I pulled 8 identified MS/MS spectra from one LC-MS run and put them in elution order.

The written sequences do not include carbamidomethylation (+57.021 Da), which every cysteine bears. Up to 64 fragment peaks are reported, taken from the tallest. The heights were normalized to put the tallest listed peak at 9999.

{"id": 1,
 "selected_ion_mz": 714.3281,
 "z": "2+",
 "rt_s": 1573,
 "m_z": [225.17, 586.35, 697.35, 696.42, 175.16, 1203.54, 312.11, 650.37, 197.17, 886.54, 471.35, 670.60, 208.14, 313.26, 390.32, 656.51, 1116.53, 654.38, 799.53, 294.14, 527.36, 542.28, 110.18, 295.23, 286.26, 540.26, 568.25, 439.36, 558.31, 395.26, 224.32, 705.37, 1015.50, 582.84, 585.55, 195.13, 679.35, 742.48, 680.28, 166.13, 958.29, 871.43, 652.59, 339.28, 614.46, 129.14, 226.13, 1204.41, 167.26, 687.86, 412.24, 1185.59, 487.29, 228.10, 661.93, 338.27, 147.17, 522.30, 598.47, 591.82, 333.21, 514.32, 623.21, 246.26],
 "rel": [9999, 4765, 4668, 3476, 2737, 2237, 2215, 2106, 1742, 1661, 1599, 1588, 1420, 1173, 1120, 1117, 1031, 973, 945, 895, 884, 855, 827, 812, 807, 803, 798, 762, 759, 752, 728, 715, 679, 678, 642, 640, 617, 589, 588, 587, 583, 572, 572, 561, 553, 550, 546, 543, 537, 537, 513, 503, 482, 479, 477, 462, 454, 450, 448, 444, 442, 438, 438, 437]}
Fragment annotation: b2 (225.17), y13 (1203.54), b3 (312.11), a2 (197.17), y10 (886.54), b2-NH3 (208.14), y4 (390.32), y12 (1116.53), y9 (799.53), b3-H2O (294.14), y5 (527.36), b5 (542.28), H immonium (110.18), b4-H2O (395.26), precursor-H2O(2+) (705.37), y11 (1015.50), y8 (742.48), y6 (614.46), y1-H2O (129.14), y13 13C (1204.41), y13-H2O (1185.59), y1 (147.17), y3 (333.21), a5 (514.32), y2 (246.26)
Peptide: SHSTESGGASHGSVK
How sure: 99%
Molecular formula: C56H90N20O24; Theoretical neutral mass: 1426.6437 Da; Intensity explained: 44%

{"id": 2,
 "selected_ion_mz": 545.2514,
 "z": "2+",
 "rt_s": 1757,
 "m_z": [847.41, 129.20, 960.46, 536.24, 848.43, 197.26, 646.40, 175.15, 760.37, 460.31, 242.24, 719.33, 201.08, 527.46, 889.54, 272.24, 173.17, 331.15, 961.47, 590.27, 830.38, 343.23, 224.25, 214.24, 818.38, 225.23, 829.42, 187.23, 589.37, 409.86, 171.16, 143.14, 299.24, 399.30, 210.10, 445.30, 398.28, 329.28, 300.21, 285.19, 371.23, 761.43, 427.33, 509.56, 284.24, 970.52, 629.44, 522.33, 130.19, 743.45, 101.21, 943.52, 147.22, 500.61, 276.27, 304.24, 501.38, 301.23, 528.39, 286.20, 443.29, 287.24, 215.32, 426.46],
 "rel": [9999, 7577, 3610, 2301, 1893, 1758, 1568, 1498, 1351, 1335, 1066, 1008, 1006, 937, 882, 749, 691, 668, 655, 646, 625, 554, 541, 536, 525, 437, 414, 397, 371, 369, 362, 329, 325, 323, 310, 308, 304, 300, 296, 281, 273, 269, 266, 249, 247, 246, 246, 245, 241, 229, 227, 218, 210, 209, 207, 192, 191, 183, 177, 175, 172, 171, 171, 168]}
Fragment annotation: precursor-H2O(2+) (536.24), y1 (175.15), y5 (719.33), b2 (201.08), y7 (889.54), a2 (173.17), y4 (590.27), a4 (343.23), y6 (818.38), y6(2+) (409.86), y7(2+) (445.30), b4 (371.23), y3 (427.33)
Peptide: AEAVEYHDR
How sure: 99%
Molecular formula: C46H68N14O17; Theoretical neutral mass: 1088.4887 Da; Intensity explained: 19%

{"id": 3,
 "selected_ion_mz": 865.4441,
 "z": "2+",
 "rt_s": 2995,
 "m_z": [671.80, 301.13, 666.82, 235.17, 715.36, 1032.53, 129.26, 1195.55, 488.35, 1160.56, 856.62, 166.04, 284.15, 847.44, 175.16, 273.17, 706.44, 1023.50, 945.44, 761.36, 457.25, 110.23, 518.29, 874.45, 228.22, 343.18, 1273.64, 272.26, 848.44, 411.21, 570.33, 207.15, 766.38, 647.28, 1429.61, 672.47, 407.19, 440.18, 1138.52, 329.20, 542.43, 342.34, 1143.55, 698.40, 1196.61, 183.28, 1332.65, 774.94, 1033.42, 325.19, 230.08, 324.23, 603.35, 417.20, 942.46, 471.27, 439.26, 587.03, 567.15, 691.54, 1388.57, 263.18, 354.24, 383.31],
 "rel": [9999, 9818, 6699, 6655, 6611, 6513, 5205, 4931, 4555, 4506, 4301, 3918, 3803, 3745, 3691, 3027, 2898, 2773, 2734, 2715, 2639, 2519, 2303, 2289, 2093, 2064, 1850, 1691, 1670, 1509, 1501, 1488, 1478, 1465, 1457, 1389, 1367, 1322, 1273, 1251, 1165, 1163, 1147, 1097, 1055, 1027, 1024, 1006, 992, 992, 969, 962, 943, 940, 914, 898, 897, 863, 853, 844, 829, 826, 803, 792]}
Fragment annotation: y9 (1032.53), y10 (1160.56), precursor-H2O(2+) (856.62), y1 (175.16), y8 (945.44), y6 (761.36), b4 (457.25), y4 (518.29), y7 (874.45), b2 (228.22), y11 (1273.64), b5 (570.33), y5 (647.28), b4-NH3 (440.18), a5 or b10(2+) (542.43), b3 (342.34), y10-NH3 (1143.55), b6 (698.40), y9 13C (1033.42), b3-NH3 (325.19), b3-H2O (324.23), y3 (417.20), b4-H2O (439.26), y12 (1388.57)
Peptide: KVNDLQSALNETNQR
How sure: 99%
Molecular formula: C70H120N24O27; Theoretical neutral mass: 1728.8755 Da; Intensity explained: 32%; Source protein: Putative virion structural protein 20 (SPN3US_0167, G5DER0); Location: 298-312; Organism: Salmonella phage

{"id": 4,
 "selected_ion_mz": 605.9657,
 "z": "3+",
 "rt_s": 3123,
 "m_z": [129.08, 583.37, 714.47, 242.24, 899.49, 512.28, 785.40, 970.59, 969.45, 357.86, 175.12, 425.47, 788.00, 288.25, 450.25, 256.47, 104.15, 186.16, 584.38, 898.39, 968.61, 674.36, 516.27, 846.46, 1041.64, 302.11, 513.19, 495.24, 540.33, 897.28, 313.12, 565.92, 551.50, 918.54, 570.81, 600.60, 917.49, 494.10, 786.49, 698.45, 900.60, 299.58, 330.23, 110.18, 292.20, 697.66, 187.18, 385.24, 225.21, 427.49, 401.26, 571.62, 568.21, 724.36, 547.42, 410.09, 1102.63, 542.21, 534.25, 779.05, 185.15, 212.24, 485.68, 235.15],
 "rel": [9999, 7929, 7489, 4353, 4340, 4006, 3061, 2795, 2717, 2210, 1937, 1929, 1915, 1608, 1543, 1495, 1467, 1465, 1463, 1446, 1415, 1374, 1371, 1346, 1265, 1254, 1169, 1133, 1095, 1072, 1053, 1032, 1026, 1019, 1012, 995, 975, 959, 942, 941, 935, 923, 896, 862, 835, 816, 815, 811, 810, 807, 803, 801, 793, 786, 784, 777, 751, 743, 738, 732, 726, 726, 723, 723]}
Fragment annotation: y5 (583.37), y6 (714.47), b2 (242.24), y8 (899.49), y4 (512.28), y7 (785.40), y9 (970.59), y6(2+) (357.86), y1 (175.12), y12(3+) or y3 (425.47), y15(2+) (788.00), y2 (288.25), y8(2+) or b9-H2O(2+) (450.25), M immonium (104.15), y5 13C (584.38), b6 (674.36), b10(2+) (516.27), b8 (846.46), y10 (1041.64), y4 13C (513.19), b9 (917.49), y7 13C (786.49), y8 13C (900.60), H immonium (110.18), y5(2+) (292.20), b2-NH3 (225.21), b11 (1102.63), y15-H2O(2+) (779.05), y9(2+) (485.68)
Peptide: LKGEDMTAANAMASHLR
How sure: 95%
Molecular formula: C74H126N24O25S2; Theoretical neutral mass: 1814.8767 Da; Intensity explained: 58%

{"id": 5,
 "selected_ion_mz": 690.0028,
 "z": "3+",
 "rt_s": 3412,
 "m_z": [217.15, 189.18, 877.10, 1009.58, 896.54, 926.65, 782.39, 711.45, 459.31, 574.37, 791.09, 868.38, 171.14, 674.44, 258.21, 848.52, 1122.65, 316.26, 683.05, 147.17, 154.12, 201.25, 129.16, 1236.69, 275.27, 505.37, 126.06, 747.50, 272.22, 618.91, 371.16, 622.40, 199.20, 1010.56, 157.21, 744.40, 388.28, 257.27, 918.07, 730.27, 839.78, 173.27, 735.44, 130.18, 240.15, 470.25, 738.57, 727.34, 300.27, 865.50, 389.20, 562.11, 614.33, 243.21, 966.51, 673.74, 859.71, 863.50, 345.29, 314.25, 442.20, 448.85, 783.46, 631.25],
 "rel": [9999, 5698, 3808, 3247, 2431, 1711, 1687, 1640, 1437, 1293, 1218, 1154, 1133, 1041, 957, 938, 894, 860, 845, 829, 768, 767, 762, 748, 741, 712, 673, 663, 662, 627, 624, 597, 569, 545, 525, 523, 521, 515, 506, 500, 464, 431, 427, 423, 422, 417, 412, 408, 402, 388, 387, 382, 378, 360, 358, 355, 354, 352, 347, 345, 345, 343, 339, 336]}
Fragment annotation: b2 (217.15), a2 (189.18), y16(2+) (877.10), y9 (1009.58), y8 (896.54), y17(2+) (926.65), y7 (782.39), y6 (711.45), y4 (459.31), y5 (574.37), y14(2+) (791.09), y16-NH3(2+) or y16-H2O(2+) (868.38), y2-NH3 (258.21), y15(2+) (848.52), y10 (1122.65), b3 (316.26), y12(2+) (683.05), y1 (147.17), y1-H2O (129.16), y11 (1236.69), y2 (275.27), y9(2+) (505.37), y13(2+) (747.50), y11(2+) (618.91), b2-H2O (199.20), y9 13C (1010.56), y3 (388.28), y2-H2O (257.27), b5-H2O (470.25), y10(2+) (562.11), y8(2+) (448.85), y7 13C (783.46)
Peptide: SEVGDSEQNILNAHDALQK
How sure: 99%
Molecular formula: C85H138N26O34; Theoretical neutral mass: 2066.9869 Da; Intensity explained: 75%; Source protein: UvsX protein (SPN3US_0216, G5DEV9); Location: 198-216; Organism: Salmonella phage

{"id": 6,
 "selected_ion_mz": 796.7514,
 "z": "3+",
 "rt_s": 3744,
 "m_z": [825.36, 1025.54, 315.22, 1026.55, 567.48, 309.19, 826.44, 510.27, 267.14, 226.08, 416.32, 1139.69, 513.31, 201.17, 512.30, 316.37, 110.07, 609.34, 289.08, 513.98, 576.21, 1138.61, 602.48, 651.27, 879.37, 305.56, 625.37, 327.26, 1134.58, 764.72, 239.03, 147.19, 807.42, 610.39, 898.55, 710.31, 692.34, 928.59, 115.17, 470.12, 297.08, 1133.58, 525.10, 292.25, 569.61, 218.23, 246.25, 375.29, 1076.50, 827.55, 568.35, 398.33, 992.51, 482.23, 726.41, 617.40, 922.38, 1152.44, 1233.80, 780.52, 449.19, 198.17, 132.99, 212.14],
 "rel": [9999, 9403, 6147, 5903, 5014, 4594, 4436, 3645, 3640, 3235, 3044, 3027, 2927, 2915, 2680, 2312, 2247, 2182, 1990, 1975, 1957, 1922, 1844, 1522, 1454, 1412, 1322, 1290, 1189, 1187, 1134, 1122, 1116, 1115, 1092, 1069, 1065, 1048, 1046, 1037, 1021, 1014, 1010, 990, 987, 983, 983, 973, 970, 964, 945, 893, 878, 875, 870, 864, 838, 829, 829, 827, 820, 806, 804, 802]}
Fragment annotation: b8 (825.36), y9 (1025.54), y9 13C (1026.55), b11-H2O(2+) (567.48), b8 13C (826.44), b5 (510.27), b2 (267.14), y9(2+) (513.31), y4 (512.30), H immonium (110.07), b6 (609.34), b11(2+) (576.21), y10 (1138.61), y5 (625.37), y1 (147.19), b8-H2O (807.42), b6 13C (610.39), b7 (710.31), b7-H2O (692.34), y8 (928.59), b11-H2O (1133.58), y2 (246.25), y3 (375.29), a5 (482.23), y6 (726.41), b9 (922.38)
Peptide: HESGVVTDPQTVLPTTTLHEVK
How sure: 99%
Molecular formula: C104H170N28O36; Theoretical neutral mass: 2387.2333 Da; Intensity explained: 54%

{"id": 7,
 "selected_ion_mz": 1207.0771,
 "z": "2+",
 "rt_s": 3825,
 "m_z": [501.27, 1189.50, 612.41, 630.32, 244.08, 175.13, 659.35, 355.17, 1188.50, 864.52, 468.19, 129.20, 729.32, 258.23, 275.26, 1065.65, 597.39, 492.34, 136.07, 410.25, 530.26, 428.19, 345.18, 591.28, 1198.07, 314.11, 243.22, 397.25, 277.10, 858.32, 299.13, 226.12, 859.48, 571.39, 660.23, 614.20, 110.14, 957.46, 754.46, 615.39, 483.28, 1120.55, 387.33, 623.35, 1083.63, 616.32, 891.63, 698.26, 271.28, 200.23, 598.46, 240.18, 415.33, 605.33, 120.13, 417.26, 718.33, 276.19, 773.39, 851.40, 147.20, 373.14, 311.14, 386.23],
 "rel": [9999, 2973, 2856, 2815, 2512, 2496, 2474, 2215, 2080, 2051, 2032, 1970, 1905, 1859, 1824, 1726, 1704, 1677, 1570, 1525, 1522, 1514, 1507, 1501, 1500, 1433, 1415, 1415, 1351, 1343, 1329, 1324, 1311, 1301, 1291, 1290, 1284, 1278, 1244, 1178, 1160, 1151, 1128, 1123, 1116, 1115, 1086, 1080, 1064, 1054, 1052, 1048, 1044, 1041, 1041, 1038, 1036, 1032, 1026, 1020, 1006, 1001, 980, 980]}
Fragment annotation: y8 (864.52), y4 (468.19), y1-H2O (129.20), y10 (1065.65), y5 (597.39), Y immonium (136.07), b5-H2O (410.25), b5 (428.19), b6 (591.28), precursor-H2O(2+) (1198.07), y2-NH3 (243.22), y3 (397.25), b4 (299.13), H immonium (110.14), b7 (754.46), a4 (271.28), b3 (200.23), y14(2+) (773.39), b8-NH3 (851.40), y1 (147.20)
Peptide: AAGVEYYNPGYYSNPAVEAHLK
How sure: 99%
Molecular formula: C111H157N27O34; Theoretical neutral mass: 2412.1386 Da; Intensity explained: 28%

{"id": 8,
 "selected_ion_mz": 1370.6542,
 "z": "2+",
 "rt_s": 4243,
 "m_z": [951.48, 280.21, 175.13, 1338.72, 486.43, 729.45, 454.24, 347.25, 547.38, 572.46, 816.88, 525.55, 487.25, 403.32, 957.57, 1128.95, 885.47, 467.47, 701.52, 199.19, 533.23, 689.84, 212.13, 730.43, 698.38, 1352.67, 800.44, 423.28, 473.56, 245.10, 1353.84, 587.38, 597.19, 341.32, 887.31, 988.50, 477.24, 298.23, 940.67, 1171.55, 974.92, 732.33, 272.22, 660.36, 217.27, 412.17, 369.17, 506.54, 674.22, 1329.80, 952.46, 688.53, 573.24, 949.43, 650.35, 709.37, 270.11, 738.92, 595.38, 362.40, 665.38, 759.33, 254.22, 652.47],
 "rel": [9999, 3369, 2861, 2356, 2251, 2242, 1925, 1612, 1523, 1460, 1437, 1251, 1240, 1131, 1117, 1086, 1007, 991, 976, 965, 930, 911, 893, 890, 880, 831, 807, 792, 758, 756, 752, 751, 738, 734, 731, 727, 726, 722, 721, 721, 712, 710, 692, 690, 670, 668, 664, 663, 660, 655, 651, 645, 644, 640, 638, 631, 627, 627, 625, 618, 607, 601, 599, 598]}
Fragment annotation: y9 (951.48), y1 (175.13), y7-H2O (729.45), y3 (347.25), y5 (547.38), y6 (660.36), y9 13C (952.46), b8 (949.43)
Peptide: M[+15.9949]YRPSNPSAIEGLNQDGFSLAEATR
How sure: 90%
Molecular formula: C116H182N34O41S; Theoretical neutral mass: 2739.2922 Da; Intensity explained: 28%; Source protein: Uncharacterized protein (SPN3US_0005, G5DE98); Location: 1-25; Organism: Salmonella phage

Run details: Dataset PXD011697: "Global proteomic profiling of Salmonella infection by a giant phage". The sample was taken from Salmonella phage SPN3US. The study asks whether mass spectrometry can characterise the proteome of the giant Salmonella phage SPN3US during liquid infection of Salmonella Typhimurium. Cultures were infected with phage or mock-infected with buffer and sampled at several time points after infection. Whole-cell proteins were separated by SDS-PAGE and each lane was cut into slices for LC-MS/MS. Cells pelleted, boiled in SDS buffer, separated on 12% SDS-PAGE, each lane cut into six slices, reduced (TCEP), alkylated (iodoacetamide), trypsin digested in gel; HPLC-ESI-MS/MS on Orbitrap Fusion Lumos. Sample conditions: material: cells; medium: M9CA medium with glucose. For digestion, trypsin was used. Acquisition was done on Orbitrap Fusion Lumos. The fragment scans are low resolution (about ±0.5 m/z).